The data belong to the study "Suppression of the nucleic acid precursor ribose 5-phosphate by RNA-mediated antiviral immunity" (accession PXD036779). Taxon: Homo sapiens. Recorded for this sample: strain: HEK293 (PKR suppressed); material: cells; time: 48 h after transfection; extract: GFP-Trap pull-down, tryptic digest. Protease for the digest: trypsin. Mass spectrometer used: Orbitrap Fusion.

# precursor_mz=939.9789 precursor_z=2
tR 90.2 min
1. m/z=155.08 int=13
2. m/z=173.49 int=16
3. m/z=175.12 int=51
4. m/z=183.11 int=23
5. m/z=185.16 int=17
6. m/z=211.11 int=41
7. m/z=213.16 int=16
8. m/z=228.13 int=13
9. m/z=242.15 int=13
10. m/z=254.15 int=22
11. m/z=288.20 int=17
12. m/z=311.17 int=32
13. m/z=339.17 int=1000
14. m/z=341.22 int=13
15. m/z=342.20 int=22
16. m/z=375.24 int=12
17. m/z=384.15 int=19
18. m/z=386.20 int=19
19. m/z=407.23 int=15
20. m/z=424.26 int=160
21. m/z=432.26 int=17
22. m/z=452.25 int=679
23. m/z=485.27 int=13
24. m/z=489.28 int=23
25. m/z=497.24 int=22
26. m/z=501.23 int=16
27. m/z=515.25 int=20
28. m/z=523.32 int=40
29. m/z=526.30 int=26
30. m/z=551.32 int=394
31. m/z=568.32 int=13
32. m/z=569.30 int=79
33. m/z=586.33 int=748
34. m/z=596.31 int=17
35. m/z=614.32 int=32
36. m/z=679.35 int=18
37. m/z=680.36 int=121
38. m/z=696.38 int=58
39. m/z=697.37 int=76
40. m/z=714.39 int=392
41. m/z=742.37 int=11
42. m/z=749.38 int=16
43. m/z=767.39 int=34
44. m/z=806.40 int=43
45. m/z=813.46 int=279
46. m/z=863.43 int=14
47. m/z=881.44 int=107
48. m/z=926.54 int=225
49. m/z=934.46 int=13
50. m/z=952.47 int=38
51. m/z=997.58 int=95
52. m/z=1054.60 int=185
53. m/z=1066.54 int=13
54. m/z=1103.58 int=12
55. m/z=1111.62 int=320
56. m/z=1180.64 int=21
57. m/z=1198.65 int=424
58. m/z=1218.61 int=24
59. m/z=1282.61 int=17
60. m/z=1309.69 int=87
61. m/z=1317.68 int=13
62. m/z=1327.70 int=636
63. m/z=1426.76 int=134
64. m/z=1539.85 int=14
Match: MIPGVVDTGLFINM[+15.9949]AER
Estimated confidence: low
Annotation: 175.12 [y1]; 1066.54 [y9]; 1103.58 [y10-CH4SO]; 1218.61 [y11-CH4SO]; 1282.61 [y11]; 1317.68 [y12-CH4SO]